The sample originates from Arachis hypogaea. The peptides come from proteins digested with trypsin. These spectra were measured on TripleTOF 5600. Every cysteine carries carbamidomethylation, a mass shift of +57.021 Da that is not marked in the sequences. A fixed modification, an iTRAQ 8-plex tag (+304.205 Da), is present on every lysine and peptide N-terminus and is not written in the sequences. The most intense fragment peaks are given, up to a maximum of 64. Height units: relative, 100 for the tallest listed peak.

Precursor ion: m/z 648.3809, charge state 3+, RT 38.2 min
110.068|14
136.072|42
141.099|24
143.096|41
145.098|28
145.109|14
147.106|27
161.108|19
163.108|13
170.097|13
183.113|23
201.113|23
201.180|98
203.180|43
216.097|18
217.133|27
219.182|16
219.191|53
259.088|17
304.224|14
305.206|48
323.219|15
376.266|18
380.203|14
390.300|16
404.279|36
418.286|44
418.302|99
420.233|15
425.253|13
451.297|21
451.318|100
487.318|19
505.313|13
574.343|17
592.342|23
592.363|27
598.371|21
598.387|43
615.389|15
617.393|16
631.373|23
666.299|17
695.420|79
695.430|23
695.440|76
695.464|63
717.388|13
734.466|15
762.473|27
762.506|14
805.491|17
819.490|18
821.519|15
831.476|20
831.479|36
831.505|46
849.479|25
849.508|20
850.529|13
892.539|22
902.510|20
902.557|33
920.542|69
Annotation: 451.318 = y1 +K | 598.387 = y2 +F | 695.440 = y3 +P | 418.302 = b1 +L | 592.363 = b3 +SS | 762.473 = b5 +GL | 849.508 = b6 +S | 920.542 = b7 +A | 805.491 = y4-H2O | 892.539 = y5-H2O | 487.318 = b2-H2O | 574.343 = b3-H2O | 631.373 = b4-H2O | 831.479 = b6-H2O | 902.510 = b7-H2O | 390.300 = a1
Likeliest peptide: LSSGLSALSQPFK
Reliability: secure
Modifications: only the fixed ones
Formula: C74[13C]14H147N21[15N]2O25
Calculated monoisotopic mass: 1942.1349 Da
Error: -7.2 ppm
Explained intensity: 33%
Residues the ladder does not order: G4-L5, L8-Q10